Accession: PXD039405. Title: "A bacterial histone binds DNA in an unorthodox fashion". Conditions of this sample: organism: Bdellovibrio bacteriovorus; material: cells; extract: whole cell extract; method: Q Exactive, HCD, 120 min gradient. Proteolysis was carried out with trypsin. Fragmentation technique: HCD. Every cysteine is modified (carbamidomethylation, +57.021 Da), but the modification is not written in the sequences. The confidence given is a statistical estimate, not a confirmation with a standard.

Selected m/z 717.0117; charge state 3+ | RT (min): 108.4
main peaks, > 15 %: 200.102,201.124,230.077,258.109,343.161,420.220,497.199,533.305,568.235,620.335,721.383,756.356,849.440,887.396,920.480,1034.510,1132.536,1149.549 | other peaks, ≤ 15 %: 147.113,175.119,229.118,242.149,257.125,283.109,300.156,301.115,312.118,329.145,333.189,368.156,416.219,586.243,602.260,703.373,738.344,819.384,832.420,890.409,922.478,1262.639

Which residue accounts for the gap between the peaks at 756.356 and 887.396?
Observed difference: 131.040. Matching residue: methionine (M). Residue mass: 131.040.

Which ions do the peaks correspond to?
721.383 [y7]; 620.335 [y6]; 420.220 [y4]; 849.440 [y8]; 920.480 [y9]; 1149.549 [y11]; 533.305 [y5]; 230.077 [internal-DN]; 756.356 [b8]; 568.235 [b6-H2O]; 201.124 [internal-SI]; 887.396 [b9]; 343.161 [internal-LDN]; 200.102 [internal-AQ]; 258.109 [b3]; 497.199 [b5-H2O]; 1034.510 [y10]; 301.115 [internal-DNA]; 257.125 [internal-GAQ]; 175.119 [y1]; 832.420 [y8-NH3]; 368.156 [b4-H2O]; 586.243 [b6]; 329.145 [internal-AQE]; 229.118 [internal-LD]; 416.219 [y8-H2O(2+)]; 333.189 [y3]; 1262.639 [y12]; 242.149 [internal-ALG]; 703.373 [y7-H2O]; 738.344 [b8-H2O]

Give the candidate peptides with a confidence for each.
1. EGAQEALGMLDNAQTSISGTR: 99%

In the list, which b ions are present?
b3, b6, b8 and b9.

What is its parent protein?
Flagellin (fliC5, Q6H8R3, Bdellovibrio bacteriovorus), residues 185 to 205.

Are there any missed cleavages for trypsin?
Count: 0.

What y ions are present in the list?
y1, y3, y4, y5, y6, y7, y8, y9, y10, y11 and y12.